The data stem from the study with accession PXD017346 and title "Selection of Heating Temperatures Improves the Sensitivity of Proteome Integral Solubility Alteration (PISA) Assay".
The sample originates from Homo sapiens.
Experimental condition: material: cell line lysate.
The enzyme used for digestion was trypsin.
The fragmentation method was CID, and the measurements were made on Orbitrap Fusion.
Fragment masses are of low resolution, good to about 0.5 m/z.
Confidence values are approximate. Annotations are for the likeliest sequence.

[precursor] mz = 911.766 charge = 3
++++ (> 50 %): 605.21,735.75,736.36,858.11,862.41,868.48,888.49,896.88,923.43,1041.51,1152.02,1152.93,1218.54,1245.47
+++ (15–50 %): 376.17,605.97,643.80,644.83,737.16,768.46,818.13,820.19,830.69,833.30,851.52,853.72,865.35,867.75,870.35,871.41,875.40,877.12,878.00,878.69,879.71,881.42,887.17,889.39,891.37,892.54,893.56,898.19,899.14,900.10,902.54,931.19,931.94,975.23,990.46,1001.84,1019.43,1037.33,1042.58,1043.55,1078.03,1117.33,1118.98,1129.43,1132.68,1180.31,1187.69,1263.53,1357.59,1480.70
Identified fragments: y_8 = 888.49, y_9 +M = 1019.43, y_11 +DE = 1263.53, b_6 = 1041.51, b_9 +STQ = 1357.59, b_10^2 +I = 736.36, b_12^2 +DE = 858.11, b_13^2 +M = 923.43, b_17^2 = 1152.02, b_18^2 +A = 1187.69, b_19^2 +D = 1245.47, y_8-H2O = 870.35, y_8-NH3 = 871.41, y_8 iso1 = 889.39, b_6 iso1 = 1042.58
Best hit: [TMT6plex]-DIEQYYSTQIDEMPM[Oxidation]NVADLI (0.90)
PTMs: a TMT 6/10/11-plex tag on the N-terminus and oxidation on M15
Cleavages seen: 8 of 20
Observed mass: 2732.276 Da
Residues whose order the peaks leave open: D1-Y6, S7-Q9, D11-E12, P14-V17